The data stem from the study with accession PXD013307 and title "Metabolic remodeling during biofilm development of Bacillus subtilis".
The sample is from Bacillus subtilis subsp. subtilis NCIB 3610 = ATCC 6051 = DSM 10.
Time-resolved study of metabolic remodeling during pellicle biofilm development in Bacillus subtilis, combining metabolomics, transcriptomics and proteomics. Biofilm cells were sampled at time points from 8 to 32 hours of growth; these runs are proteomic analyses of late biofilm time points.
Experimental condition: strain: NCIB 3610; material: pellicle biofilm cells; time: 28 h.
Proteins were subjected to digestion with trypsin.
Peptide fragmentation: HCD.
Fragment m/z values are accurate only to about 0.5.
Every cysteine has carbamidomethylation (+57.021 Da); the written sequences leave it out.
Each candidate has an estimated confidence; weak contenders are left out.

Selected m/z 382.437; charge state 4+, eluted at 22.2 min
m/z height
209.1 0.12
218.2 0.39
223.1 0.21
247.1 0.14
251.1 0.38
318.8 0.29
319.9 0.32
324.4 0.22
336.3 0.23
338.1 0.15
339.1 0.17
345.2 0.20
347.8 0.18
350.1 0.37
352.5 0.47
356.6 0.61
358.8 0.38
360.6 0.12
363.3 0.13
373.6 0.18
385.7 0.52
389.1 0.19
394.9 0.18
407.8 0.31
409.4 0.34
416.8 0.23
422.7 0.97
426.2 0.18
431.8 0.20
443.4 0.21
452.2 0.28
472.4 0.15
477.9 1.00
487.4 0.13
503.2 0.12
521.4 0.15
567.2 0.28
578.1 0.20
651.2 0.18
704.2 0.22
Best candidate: NEESIHLHDAYAK
Confidence: 0.99
Elemental formula: C66H99N19O23 | Calculated monoisotopic mass: 1525.7161 Da | Explained intensity: 40% | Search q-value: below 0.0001 | Protein: GTP cyclohydrolase FolE2 (folE2, P94398) | Location: 282-294 | Protein's organism: Bacillus subtilis | Measured neutral mass: 1525.719 Da
Fragment matches: 218.2 (y2), 345.2 (a3), 352.5 (y6^2+), 356.6 (y9^3+), 385.7 (y10^3+), 409.4 (y7^2+), 452.2 (y4), 477.9 (y8^2+), 567.2 (y5), 578.1 (y10^2+), 704.2 (y6)